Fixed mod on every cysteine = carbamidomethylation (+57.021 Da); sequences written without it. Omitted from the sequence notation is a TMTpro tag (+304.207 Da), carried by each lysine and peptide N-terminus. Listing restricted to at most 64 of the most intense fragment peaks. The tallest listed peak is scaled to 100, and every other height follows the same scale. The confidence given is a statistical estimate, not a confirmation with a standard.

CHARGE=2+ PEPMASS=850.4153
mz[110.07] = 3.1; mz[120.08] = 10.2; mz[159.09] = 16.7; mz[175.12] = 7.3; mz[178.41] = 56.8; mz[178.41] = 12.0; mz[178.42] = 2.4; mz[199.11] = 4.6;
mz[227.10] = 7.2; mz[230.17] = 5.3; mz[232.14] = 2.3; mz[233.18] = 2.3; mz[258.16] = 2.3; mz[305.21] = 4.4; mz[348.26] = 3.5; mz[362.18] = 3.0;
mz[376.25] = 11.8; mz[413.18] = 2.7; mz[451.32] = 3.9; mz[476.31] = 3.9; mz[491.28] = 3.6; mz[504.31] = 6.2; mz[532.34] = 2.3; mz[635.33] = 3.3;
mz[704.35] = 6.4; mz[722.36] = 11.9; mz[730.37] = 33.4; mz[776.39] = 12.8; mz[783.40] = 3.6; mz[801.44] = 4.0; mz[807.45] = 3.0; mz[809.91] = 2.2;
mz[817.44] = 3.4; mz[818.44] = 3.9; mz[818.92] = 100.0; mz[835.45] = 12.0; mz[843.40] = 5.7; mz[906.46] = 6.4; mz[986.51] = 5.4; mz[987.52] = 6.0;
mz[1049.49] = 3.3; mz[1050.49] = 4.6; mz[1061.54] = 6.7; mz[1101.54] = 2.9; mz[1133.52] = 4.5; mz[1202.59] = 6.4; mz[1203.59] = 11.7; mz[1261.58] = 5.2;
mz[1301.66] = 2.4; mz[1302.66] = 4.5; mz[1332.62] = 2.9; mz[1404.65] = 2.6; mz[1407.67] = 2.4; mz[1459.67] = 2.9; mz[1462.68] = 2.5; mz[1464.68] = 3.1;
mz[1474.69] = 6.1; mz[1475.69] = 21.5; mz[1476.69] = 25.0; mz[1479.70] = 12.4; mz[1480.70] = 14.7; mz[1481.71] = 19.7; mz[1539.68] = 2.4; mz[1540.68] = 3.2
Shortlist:
* AQM[+15.9949]GFDGFFFGR | 80%
Observed mass: 1698.816 Da
Peaks accounted for:
Imm-F 120.08
y1 175.12
y2 232.14
whole tag 305.21
a1 348.26
y3-17 362.18
b1 376.25
a2 476.31
b2 504.31
y6 730.37
b6-64 906.46
y9 1049.49

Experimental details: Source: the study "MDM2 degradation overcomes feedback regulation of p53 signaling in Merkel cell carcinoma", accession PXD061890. The sample comes from Homo sapiens. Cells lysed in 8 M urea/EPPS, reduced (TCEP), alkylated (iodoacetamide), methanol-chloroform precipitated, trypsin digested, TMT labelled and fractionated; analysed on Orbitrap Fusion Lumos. The sample was digested using trypsin. Mass spectrometer Orbitrap Fusion Lumos, fragmentation HCD.